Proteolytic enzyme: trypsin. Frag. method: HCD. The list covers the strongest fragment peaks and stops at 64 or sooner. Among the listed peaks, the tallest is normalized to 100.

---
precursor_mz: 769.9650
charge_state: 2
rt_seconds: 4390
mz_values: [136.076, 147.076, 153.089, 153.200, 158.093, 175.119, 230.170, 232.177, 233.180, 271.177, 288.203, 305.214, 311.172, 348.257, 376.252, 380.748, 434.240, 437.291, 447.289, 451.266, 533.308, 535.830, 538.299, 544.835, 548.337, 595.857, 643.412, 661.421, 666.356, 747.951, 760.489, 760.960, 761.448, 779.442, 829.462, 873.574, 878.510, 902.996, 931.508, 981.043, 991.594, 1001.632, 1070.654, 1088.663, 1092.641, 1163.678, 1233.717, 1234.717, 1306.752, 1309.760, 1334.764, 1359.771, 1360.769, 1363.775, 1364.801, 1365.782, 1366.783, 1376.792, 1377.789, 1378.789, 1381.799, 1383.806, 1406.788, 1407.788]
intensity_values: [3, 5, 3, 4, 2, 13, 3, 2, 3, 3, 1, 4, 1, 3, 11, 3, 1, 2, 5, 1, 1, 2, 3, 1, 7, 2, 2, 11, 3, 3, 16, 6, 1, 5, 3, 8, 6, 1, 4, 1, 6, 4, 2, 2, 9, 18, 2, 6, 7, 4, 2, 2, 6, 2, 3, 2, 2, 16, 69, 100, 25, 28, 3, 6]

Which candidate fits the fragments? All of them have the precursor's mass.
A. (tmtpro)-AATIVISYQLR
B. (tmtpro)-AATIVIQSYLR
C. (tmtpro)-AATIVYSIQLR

Which one? B, (tmtpro)-AATIVIQSYLR. How many b and y ions does each candidate match? 15 for A, 19 for B and 13 for C.

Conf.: 99%
Interpreted peaks: y1 175.119; y2 288.203; y3 451.266; y4 538.299; y5 666.356; y6 779.442; y7 878.510; y8 991.594; y9 1092.641; y10 1163.678; b1 376.252; b2 447.289; b3 548.337; b4 661.421; b5 760.489; b6 873.574; b7 1001.632; b8 1088.663; b10 1364.801; y1-NH3 158.093; y2-NH3 271.177; y3-NH3 434.240; b4-H2O 643.412; b8-H2O 1070.654; b9-H2O 1233.717; a1 348.257; parent-H2O^2+ 760.960; parent-NH3^2+ 761.448; Y immonium 136.076; cleaved tag 305.214